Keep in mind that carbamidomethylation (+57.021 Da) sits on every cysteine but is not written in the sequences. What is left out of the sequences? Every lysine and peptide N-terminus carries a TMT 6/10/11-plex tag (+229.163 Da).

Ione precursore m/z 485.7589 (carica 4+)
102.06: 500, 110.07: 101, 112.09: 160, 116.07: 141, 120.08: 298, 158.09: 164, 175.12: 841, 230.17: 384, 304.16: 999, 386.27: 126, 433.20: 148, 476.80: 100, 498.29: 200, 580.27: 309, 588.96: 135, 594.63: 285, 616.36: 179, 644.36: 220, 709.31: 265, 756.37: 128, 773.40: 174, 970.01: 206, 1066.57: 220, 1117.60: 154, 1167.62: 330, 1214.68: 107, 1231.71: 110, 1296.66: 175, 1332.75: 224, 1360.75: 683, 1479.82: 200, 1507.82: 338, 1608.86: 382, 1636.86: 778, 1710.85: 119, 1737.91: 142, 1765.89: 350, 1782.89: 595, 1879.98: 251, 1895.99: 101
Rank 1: REEETKEFEER (confidence 0.99)
Mods: only the fixed ones
Monoisotopic mass: 1939.0053 Da
Intensity explained: 81%
Bond coverage: 9 of 10
Source protein: Small ribosomal subunit protein uS5 (rpsE, P66578)
Position in protein: 4-14
Taxon: Staphylococcus aureus
Order taken from the database: none
Ion assignments:
102.06 → Imm-E
112.09 → Imm-R-NH3
120.08 → Imm-F
158.09 → y1-NH3
175.12 → y1
230.17 → cleaved tag
304.16 → y2
386.27 → b1
433.20 → y3
498.29 → b2-NH3
580.27 → y4
616.36 → b6^2
644.36 → b3
709.31 → y5
756.37 → b4-NH3
773.40 → b4
1066.57 → y6
1167.62 → y7
1214.68 → b6-NH3
1231.71 → b6
1296.66 → y8
1332.75 → a7
1360.75 → b7
1479.82 → a8
1507.82 → b8
1608.86 → a9
1636.86 → b9
1737.91 → a10
1765.89 → b10

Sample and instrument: The sample under study is from Staphylococcus aureus. Conditions of this sample: tmt mix: ticagrelor doses and temperatures (2D thermal proteome profiling). Digestion enzyme: trypsin. Source instrument: Q Exactive.